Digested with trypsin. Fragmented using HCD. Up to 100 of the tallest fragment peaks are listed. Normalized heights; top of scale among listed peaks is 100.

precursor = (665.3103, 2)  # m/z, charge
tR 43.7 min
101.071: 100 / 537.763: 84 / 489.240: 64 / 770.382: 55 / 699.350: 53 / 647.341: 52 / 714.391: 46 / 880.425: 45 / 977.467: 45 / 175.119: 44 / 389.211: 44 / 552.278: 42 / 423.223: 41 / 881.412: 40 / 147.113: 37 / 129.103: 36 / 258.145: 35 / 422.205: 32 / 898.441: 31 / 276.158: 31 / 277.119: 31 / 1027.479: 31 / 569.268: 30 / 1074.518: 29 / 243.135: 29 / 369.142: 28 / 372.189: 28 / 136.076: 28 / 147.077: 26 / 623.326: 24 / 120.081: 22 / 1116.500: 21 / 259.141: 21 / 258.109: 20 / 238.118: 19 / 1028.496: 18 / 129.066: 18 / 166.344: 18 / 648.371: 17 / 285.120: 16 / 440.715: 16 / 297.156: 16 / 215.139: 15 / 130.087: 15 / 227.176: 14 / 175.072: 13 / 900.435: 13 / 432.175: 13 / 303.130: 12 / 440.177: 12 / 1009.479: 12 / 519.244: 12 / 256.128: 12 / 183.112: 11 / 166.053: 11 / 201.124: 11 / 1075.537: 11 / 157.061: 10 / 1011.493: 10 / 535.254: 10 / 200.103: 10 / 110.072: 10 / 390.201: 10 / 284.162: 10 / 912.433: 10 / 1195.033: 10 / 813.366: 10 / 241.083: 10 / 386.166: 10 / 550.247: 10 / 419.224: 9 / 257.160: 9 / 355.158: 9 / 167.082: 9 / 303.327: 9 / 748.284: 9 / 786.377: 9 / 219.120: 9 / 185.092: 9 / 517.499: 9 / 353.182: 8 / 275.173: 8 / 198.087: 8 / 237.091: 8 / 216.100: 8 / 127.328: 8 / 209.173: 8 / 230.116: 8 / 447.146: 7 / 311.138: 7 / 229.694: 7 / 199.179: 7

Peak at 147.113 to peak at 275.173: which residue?
Observed 128.060, residue mass 128.059, matched to glutamine (Q).

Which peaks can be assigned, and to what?
immonium Q 101.071, immonium F 120.081, y1-H2O 129.103, y1-NH3 130.087, immonium Y 136.076, a2 147.077, y1 147.113, b2-H2O 157.061, b2 175.072, y2-H2O 257.160, y2-NH3 258.145, y2 275.173, b3-H2O 285.120, b3 303.130, y3-NH3 372.189, int. QEQ 386.166, y3 389.211, b4 432.175, y4-NH3 535.254, y4 552.278, y9-H2O++ 569.268, y5 699.350, y6 770.382, y7-NH3 881.412, y7 898.441, y8-H2O 1009.479, y8 1027.479

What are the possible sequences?
  SSQEQAFYNQK (prob. 99%)

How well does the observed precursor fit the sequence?
The calculated m/z equals 665.3071; accordingly, the error equals +4.8 ppm.

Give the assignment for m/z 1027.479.
m/z: 1027.479 | Ion: y8 | Description: the last 8 residues (EQAFYNQK), charge 1+

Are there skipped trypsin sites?
No.

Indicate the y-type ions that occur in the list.
y1, y2, y3, y4, y5, y6, y7 and y8.